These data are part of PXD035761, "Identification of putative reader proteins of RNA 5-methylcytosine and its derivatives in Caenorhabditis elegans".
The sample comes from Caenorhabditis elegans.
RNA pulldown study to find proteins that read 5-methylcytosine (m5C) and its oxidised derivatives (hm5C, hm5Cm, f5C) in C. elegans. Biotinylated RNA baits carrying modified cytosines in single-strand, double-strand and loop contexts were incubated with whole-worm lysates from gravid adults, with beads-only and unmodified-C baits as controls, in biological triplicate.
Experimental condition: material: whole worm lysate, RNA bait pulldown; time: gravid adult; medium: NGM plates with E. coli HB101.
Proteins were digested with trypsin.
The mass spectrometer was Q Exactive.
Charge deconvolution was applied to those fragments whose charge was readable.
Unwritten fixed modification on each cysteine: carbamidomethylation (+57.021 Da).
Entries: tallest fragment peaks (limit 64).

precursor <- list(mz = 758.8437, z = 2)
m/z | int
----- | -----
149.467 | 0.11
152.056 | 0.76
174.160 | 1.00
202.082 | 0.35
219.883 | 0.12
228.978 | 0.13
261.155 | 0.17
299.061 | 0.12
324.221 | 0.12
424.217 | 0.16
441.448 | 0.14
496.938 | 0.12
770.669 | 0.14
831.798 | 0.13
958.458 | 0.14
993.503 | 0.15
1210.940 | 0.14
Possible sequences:
  SNEDLEEYLYNK, highly likely, 90%
Precursor mass error: -0.0 ppm; From protein: Son of sevenless homolog (sos-1, Q9N5D3)
Identified fragments: 261.155 y_2+ +NK | 424.217 y_3+ +Y | 958.458 y_7+ | 202.082 b_2+ +SN